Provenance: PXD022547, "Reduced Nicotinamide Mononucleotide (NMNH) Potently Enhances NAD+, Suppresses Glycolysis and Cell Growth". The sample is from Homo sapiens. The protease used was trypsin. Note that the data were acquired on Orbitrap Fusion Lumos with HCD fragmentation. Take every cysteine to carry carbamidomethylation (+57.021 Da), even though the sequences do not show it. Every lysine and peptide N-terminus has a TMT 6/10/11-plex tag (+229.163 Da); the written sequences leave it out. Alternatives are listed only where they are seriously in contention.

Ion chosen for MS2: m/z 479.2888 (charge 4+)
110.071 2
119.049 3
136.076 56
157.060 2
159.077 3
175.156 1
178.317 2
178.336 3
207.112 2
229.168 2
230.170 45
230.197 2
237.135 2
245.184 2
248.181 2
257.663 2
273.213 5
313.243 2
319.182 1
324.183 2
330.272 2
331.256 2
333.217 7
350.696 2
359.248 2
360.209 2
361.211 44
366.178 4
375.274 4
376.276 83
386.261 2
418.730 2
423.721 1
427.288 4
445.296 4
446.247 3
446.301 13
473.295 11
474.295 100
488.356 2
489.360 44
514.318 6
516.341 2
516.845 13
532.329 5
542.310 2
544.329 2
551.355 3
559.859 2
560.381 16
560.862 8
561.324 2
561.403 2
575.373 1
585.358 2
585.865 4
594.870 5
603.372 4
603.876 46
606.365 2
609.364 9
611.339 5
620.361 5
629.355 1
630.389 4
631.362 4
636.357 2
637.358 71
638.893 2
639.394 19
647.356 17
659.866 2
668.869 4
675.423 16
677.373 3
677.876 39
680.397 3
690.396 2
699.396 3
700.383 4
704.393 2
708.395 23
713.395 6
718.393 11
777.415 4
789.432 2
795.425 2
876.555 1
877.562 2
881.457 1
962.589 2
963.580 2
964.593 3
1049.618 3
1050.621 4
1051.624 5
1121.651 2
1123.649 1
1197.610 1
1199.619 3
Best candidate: MIYASSKDAIK
Reliability: secure, 99%
Chemical formula: C78[13C]12H151N16[15N]3O23S; Theoretical neutral mass: 1913.1265 Da; Bonds covered: 10 of 10; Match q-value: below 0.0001
Matched peaks:
mz,ion
376.276,y1+ +K
489.360,y2+ +I
245.184,y2++
675.423,y4+ +DA
516.845,y5++ +K
603.876,y7++ +SS
639.394,y8++ +A
361.211,b1+ +M
474.295,b2+ +I
637.358,b3+ +Y
708.395,b4+ +A
795.425,b5+ +S
620.361,b7++ +SK
677.876,b8++ +D
713.395,b9++ +A
359.248,y1-NH3+
551.355,y6-H2O++
594.870,y7-H2O++
630.389,y8-H2O++
777.415,b5-H2O+
668.869,b8-H2O++
704.393,b9-H2O++
333.217,a1+
446.301,a2+
609.364,a3+
680.397,a4+
159.077,int. AS
427.288,int. SK-H2O
445.296,int. SK
473.295,int. KD
514.318,int. SSK-H2O
532.329,int. SSK
544.329,int. KDA
631.362,int. SKDA
647.356,int. SSKD
136.076,imm. Y
230.170,tag ion